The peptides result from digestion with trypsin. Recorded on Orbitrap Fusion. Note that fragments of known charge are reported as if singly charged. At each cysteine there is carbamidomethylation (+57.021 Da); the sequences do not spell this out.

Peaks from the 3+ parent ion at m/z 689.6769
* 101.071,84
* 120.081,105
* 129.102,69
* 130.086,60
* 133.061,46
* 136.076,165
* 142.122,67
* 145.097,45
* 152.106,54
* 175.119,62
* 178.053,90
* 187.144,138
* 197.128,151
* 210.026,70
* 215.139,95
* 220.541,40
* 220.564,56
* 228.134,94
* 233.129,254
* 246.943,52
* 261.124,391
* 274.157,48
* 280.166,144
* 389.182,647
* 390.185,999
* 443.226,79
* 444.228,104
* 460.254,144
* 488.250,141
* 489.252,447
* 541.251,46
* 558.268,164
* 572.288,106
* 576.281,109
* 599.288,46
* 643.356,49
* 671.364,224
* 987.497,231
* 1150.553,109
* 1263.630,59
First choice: LTASSSDAALYGAFLHESAR
Probability correct: 90%
PTMs: none; Monoisotopic mass: 2066.0069 Da; Precursor error: +1.0 ppm; Cleavages seen: 6 of 19; Observed mass: 2066.009 Da; Residues whose order the peaks leave open: L1-T2, A3-A9, G12-L15, H16-A19
Peak assignments:
987.497: y9
136.076: imm Y
197.128: b2-H2O
187.144: a2
1150.553: y10
120.081: imm F
444.228: y4-H2O
215.139: b2
175.119: y1
1263.630: y11
599.288: y5